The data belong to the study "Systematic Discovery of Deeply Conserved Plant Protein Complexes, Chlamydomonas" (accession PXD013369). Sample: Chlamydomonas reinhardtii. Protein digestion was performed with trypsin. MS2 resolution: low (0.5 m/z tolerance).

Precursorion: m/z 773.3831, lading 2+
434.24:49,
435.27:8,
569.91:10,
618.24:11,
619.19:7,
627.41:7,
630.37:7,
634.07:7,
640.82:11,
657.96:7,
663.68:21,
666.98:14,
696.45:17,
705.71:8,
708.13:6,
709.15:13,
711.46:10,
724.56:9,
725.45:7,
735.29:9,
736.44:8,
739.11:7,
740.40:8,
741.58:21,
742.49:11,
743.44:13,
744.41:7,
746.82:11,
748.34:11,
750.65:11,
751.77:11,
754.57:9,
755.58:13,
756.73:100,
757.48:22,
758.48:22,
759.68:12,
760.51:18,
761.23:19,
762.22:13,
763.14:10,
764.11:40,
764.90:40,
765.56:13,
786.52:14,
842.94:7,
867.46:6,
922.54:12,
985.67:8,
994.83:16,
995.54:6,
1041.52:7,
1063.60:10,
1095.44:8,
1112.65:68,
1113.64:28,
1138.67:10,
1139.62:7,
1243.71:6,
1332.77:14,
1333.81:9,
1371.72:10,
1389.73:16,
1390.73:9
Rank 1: RGPPPPPSPGGDMQR - 99%
Modifications: none; Molecular formula: C65H104N22O20S; Theoretical neutral mass: 1544.7518 Da; Mass error: -0.1 ppm; Share of listed intensity explained: 42%; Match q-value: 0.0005; Source protein: MI domain-containing protein (CHLRE_17g696250v5, A0A2K3CNL9); Position in protein: 1055-1069; Organism: Chlamydomonas reinhardtii; Order not fixed by the main ion series: P6-S8, P9-D12
Peak annotations: y3 434.24 | y7 760.51 | y10 1041.52 | y11 1138.67 | y11^2+ 569.91 | y13 1332.77 | y13^2+ 666.98 | y14 1389.73 | b8 786.52 | b12 1112.65 | b13 1243.71 | b14 1371.72 | y7-17 743.44 | y13-18^2+ 657.96 | b10-18 922.54 | a8 758.48 | precursor-18^2+ 764.11 | y3 M+1 435.27 | y7-17 M+1 744.41 | b12 M+1 1113.64 | y11 M+1 1139.62 | y13 M+1 1333.81 | y14 M+1 1390.73